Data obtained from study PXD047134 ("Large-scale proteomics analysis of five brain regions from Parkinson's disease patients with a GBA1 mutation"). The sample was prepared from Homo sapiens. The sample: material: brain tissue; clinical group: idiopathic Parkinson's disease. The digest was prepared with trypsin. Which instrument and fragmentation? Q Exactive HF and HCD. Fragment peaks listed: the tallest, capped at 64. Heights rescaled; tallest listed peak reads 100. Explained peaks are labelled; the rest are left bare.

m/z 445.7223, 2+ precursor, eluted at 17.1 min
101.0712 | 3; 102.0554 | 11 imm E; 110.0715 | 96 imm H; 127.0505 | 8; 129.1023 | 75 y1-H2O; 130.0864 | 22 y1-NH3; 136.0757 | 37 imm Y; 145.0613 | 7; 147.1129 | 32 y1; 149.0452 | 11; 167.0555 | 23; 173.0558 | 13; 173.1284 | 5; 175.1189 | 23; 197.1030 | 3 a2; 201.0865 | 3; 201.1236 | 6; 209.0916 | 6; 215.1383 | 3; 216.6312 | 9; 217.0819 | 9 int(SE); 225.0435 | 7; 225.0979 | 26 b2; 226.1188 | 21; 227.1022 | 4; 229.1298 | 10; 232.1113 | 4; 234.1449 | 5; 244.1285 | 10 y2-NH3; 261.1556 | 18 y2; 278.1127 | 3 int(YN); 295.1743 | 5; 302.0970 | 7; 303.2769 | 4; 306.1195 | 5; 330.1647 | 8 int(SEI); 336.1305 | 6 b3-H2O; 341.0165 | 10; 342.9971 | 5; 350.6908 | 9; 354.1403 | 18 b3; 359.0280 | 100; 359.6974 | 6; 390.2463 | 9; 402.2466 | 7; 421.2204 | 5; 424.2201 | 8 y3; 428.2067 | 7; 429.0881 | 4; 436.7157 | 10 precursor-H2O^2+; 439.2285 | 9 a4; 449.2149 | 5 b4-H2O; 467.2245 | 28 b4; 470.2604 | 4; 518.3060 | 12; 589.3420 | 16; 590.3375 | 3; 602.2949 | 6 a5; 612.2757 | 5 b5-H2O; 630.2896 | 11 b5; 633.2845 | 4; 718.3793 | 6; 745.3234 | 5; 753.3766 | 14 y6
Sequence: HSEIYNK
Conf.: confident
Could also be: -
PTMs: none; Molecular formula: C39H59N11O13; Mass error: +0.7 ppm; Cleavages seen: 6 of 6; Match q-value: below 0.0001; From protein: Glycerophosphocholine cholinephosphodiesterase ENPP6 (ENPP6, Q6UWR7); Protein's organism: Homo sapiens; Observed mass: 889.430 Da; Residues whose order the peaks leave open: none